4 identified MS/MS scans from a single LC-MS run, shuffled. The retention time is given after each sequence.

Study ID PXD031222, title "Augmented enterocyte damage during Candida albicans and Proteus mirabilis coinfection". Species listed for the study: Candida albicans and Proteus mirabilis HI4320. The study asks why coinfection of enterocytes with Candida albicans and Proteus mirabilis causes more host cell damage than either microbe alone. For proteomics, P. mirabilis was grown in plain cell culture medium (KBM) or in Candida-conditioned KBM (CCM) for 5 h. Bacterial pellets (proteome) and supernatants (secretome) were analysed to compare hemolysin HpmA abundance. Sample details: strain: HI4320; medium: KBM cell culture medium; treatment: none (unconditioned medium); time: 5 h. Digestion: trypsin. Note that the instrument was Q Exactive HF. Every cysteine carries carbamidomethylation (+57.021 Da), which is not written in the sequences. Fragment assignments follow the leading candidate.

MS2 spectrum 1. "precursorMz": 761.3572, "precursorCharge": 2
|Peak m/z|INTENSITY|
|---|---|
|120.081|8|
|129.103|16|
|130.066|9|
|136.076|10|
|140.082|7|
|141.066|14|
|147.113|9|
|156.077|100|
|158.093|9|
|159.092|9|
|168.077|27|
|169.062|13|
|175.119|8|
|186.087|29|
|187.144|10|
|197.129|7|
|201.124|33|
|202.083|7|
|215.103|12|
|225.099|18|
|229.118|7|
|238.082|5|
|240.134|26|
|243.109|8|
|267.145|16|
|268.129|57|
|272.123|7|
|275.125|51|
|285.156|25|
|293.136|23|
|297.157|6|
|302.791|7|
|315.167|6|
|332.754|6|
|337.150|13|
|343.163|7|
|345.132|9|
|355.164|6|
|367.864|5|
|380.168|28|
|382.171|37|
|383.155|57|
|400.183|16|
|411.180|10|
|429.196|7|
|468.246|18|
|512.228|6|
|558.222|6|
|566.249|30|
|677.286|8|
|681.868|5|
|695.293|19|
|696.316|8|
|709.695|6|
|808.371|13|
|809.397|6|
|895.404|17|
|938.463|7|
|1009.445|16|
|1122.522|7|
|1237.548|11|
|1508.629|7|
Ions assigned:
- y1 +H, 156.077
- y2 +H, 293.136
- y3 +S, 380.168
- y4 +W, 566.249
- y5 +E, 695.293
- y6 +I, 808.371
- y7 +S, 895.404
- y8 +N, 1009.445
- y9 +I, 1122.522
- y10 +D, 1237.548
- b2 +QG, 186.087
- b3 +V, 285.156
- b4 +D, 400.183
- y2-18, 275.125
- y5-18, 677.286
- b2-18, 168.077
- b2-17, 169.062
- b3-18, 267.145
- b3-17, 268.129
- b4-18, 382.171
- b4-17, 383.155
- b9-18, 938.463
- a2, 158.093
- internal SI, 201.124
- internal NS, 202.083
- internal VD, 215.103
- internal SH, 225.099
- internal DI, 229.118
- internal GVD, 272.123
- internal INS-18, 297.157
- internal INS, 315.167
- internal DIN, 343.163
- internal WSH, 411.180
- immonium W, 159.092
Peptide call: QGVDINSIEWSHH, near certain, 99%
Retention time: 68.7 min

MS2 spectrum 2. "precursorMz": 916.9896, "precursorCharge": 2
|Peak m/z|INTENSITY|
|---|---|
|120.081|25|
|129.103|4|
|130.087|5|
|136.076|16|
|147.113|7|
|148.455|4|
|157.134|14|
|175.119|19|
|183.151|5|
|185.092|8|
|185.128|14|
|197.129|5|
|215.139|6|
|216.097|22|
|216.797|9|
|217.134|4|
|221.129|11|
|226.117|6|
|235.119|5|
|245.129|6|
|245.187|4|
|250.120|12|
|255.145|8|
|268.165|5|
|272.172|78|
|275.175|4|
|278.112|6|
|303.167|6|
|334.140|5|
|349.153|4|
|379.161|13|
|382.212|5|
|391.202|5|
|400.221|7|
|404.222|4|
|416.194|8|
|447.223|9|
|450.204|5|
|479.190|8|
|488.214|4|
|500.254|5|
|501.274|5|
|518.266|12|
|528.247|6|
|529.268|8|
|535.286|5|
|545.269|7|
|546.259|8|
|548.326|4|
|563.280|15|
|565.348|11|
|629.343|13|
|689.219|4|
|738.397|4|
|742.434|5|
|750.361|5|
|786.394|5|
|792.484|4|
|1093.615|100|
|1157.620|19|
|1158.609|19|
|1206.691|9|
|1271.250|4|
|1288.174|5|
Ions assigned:
- y1 +R, 175.119
- y2 +P, 272.172
- y5 +PM[Oxidation]L, 629.343
- y6 +I, 742.434
- y10, 1157.620
- b2 +AL, 185.128
- b4 +TN, 400.221
- b5 +Y, 563.280
- y2-17, 255.145
- y5-64, 565.348
- y10-64, 1093.615
- y11-64, 1206.691
- b3-18, 268.165
- b4-18, 382.212
- b5-18, 545.269
- b5-17, 546.259
- a2, 157.134
- a5, 535.286
- internal TNY, 379.161
- internal PGFN, 416.194
- immonium F, 120.081
- immonium Y, 136.076
Peptide call: ALTNYLPGFNIPM[Oxidation]LPR, near certain, 99%
Retention time: 158.3 min

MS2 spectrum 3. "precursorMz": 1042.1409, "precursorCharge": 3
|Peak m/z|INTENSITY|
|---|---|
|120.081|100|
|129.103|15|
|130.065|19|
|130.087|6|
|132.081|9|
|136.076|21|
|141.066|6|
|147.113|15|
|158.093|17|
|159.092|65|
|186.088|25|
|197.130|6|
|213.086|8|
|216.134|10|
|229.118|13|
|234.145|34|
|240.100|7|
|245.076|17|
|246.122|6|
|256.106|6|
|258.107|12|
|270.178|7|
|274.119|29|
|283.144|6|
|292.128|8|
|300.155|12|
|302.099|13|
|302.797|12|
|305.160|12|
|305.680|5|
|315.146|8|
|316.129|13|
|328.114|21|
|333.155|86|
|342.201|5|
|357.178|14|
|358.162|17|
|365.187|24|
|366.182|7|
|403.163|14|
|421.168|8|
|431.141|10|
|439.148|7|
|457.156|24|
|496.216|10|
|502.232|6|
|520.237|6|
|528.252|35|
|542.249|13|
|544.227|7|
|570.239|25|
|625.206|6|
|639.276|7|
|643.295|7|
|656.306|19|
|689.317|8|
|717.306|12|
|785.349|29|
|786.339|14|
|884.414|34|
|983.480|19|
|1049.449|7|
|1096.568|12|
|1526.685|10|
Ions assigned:
- y1 +K, 147.113
- y2 +S, 234.145
- y3 +M, 365.187
- y4 +Y, 528.252
- y5 +Q, 656.306
- y6 +E, 785.349
- y7 +V, 884.414
- y8 +V, 983.480
- y9 +L, 1096.568
- y13, 1526.685
- b2 +NA, 186.088
- b3 +F, 333.155
- b4 +Y, 496.216
- y1-18, 129.103
- y1-17, 130.087
- y2-18, 216.134
- y5-17, 639.276
- b3-18, 315.146
- b3-17, 316.129
- a2, 158.093
- a3, 305.160
- internal PD, 213.086
- internal ID, 229.118
- internal DE, 245.076
- internal SW-28, 246.122
- internal SW-18, 256.106
- internal EQ, 258.107
- internal SW, 274.119
- internal QY, 292.128
- internal GEL, 300.155
- internal DEG, 302.099
- internal PDD, 328.114
- internal ELV, 342.201
- internal VEQ, 357.178
- internal DEL, 358.162
- internal EQY-18, 403.163
- internal EQY, 421.168
- internal DEGE, 431.141
- internal PDDE, 457.156
- internal SWID, 502.232
- internal VEQY, 520.237
- internal PDDEL, 570.239
- internal PDDELF, 717.306
- immonium F, 120.081
- immonium Y, 136.076
- immonium W, 159.092
Peptide call: NAFYPDDELFSWIDEGELVVEQYMSK, near certain, 99%
Retention time: 189.9 min

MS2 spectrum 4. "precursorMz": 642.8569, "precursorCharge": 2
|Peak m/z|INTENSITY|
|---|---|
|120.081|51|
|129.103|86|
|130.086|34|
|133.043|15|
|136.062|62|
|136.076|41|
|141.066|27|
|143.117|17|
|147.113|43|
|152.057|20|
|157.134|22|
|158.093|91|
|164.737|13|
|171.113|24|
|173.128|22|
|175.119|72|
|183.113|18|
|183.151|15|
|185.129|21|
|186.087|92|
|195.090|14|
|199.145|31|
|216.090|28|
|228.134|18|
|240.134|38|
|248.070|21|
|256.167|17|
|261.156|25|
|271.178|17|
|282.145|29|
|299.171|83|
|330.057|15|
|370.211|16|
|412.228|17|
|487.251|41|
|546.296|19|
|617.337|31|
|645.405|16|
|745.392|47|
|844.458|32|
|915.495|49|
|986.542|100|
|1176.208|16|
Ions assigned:
- y1 +R, 175.119
- y5, 546.296
- y6 +A, 617.337
- y7 +Q, 745.392
- y8 +V, 844.458
- y9 +A, 915.495
- y10 +A, 986.542
- b2 +NA, 186.087
- b3 +I, 299.171
- b4 +A, 370.211
- b3-17, 282.145
- a2, 158.093
- a3, 271.178
- internal AV-28, 143.117
- internal AI-28, 157.134
- internal AV, 171.113
- internal AI, 185.129
- internal VQ, 228.134
- internal AIA, 256.167
Peptide call: NAIAAVQAVNSAR, near certain, 99%
Retention time: 46.4 min